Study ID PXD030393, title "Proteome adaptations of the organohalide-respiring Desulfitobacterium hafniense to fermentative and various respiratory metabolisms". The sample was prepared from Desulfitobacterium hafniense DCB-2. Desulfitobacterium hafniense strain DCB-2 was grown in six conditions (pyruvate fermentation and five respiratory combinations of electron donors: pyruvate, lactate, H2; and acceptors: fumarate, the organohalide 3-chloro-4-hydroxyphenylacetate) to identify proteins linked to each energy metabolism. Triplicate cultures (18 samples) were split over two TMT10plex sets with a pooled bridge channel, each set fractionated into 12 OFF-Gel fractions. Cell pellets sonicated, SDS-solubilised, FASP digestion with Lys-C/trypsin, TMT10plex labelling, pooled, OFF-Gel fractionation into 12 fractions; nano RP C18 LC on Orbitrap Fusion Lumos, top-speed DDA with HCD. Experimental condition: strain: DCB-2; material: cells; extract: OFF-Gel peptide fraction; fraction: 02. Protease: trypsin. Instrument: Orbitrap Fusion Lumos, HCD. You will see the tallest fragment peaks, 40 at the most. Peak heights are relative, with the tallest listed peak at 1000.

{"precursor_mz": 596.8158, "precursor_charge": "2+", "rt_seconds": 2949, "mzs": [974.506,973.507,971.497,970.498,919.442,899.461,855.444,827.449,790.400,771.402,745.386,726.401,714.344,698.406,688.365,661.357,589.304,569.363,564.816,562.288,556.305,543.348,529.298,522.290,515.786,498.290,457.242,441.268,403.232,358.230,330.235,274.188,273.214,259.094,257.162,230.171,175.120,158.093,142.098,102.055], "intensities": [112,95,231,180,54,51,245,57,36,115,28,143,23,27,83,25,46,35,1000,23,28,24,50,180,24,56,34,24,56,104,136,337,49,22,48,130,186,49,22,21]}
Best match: (tmt)-QM(ox)GVEEVR
ID confidence: 99%
Elemental formula: C46[13C]4H86N13[15N]O17S
Precursor error: +4.2 ppm
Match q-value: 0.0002
Taxon: Desulfitobacterium hafniense
Matched peaks: 102.055 (imm. E) | 158.093 (y1-NH3) | 175.120 (y1) | 230.171 (intact tag) | 257.162 (y2-NH3) | 274.188 (y2) | 330.235 (a1) | 358.230 (b1) | 403.232 (y3) | 441.268 (b2-CH4SO) | 498.290 (b3-CH4SO) | 562.288 (b3) | 564.816 (precursor-CH4SO++) | 661.357 (b4) | 688.365 (y6) | 726.401 (b5-CH4SO) | 771.402 (y7-CH4SO) | 790.400 (b5) | 855.444 (b6-CH4SO) | 919.442 (b6)